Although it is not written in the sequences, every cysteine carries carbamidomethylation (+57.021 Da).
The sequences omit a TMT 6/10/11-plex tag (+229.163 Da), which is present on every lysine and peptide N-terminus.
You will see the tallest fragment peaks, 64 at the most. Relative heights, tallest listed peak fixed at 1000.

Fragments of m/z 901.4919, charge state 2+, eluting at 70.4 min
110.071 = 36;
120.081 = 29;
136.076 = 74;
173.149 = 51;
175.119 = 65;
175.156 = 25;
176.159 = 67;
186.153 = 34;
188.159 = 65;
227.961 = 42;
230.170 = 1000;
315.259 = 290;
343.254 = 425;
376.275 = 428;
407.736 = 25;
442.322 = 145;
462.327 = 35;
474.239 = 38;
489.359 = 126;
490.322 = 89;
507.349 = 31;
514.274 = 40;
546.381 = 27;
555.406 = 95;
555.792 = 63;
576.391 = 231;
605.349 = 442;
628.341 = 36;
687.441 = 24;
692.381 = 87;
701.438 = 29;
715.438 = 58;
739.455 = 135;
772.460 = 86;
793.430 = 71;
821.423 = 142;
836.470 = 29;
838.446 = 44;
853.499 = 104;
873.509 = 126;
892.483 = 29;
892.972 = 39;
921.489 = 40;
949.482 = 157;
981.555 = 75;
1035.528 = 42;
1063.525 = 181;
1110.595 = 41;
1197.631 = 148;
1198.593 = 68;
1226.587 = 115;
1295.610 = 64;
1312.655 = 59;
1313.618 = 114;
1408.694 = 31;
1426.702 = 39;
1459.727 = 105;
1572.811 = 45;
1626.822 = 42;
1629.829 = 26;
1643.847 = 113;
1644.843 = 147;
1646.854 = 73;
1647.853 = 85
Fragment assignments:
376.275	y1 +K
489.359	y2 +I
576.391	y3 +S
739.455	y4 +Y
853.499	y5 +N
981.555	y6 +Q
1110.595	y7 +E
1197.631	y8 +S
1312.655	y9 +D
1459.727	y10 +F
343.254	b1 +I
490.322	b2 +F
605.349	b3 +D
692.381	b4 +S
821.423	b5 +E
949.482	b6 +Q
1063.525	b7 +N
1226.587	b8 +Y
1313.618	b9 +S
1426.702	b10 +I
836.470	y5-NH3
1295.610	b9-H2O
1408.694	b10-H2O
315.259	a1
462.327	a2
793.430	a5
921.489	a6
1035.528	a7
1198.593	a8
892.483	prec-H2O++
892.972	prec-NH3++
120.081	Imm-F
136.076	Imm-Y
230.170	intact tag
Peptide call: IFDSEQNYSIK
Confidence: high, 99%
Modified residues: only the fixed ones | Theoretical neutral mass: 1800.9664 Da | Mass error: +1.6 ppm | Taxon: Drosophila melanogaster

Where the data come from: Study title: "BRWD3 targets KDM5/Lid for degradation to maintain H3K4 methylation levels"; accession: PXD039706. In terms of species, the sample is from Drosophila melanogaster. Sample details: material: embryos; time: 18-24 h after egg laying; extract: anti-HA immunoprecipitation; mixed conditions: BRWD3-HA IP and Oregon-R control IP, 3 replicates each. Digestion protease: trypsin. The peptide ions were fragmented by HCD; the mass spectrometer was Orbitrap Fusion.